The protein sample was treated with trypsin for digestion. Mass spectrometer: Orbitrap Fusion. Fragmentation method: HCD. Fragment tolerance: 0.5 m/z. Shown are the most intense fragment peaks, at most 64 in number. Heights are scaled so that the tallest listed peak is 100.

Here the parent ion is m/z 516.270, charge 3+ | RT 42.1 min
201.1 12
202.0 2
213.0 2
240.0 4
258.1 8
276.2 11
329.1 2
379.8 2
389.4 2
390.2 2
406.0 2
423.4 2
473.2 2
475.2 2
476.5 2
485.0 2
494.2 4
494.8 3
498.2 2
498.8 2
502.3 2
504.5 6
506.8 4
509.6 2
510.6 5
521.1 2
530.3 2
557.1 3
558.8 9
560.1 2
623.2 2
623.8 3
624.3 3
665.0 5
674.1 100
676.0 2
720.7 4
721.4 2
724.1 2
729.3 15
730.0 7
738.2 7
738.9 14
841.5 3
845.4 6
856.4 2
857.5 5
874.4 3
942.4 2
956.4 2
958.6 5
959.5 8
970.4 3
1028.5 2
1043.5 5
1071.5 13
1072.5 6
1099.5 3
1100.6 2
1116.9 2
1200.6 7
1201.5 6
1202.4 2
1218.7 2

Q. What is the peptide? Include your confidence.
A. AETEEIRSELLEK
P(correct): 99%

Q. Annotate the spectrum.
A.
674.1: y11++
729.3: y12-H2O++
738.9: y12++
201.1: b2
276.2: y2
558.8: y9++
258.1: y2-H2O
494.2: y8++
874.4: y7
389.4: y3
502.3: y4

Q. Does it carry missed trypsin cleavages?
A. 1 missed, following R7.

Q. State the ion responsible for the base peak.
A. Peak at m/z 674.1, assigned y11++: the last 11 residues (TEEIRSELLEK), charge 2+.

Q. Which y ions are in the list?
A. y2, y3, y4, y7, y8, y9, y11 and y12.

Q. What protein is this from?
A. SLH domain-containing protein (Q9LI75), residues 405 to 417; number of other genes with the same peptide: 3.